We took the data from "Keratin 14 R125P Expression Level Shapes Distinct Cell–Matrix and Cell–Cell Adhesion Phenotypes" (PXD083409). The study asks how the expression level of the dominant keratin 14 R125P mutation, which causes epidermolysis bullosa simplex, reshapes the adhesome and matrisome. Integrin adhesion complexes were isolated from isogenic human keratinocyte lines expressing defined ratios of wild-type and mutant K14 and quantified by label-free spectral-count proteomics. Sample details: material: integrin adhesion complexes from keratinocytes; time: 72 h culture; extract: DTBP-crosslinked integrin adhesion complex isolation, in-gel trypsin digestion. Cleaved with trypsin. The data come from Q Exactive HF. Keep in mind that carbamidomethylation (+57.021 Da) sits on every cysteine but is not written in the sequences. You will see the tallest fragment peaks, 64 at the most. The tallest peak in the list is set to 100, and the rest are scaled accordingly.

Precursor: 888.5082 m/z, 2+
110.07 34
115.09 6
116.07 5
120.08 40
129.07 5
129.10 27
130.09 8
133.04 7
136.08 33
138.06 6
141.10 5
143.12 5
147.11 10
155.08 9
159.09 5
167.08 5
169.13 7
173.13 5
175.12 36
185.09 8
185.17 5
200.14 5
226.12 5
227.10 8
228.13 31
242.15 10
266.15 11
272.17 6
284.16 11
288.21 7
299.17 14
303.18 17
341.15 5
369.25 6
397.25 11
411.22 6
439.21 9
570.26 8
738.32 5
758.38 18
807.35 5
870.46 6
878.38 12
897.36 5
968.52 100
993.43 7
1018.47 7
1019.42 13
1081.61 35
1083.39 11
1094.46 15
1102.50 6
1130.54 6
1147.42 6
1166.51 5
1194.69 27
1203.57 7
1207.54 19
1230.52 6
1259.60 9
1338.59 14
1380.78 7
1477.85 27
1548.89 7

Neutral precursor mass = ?
First m/z − 1.00728, then × 2: 1775.002 Da.

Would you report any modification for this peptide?
No modifications to list.

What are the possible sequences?
VQAPSVILPLPGQSVDR
Conf.: 99%
Runners-up: none found

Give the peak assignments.
mz,ion
175.12,y1
200.14,a2
228.13,b2
266.15,int. PSV-H2O
284.16,int. PSV
299.17,b3
397.25,int. PSVI
758.38,y7
968.52,y9
1081.61,y10
1194.69,y11
1380.78,y13
1477.85,y14
1548.89,y15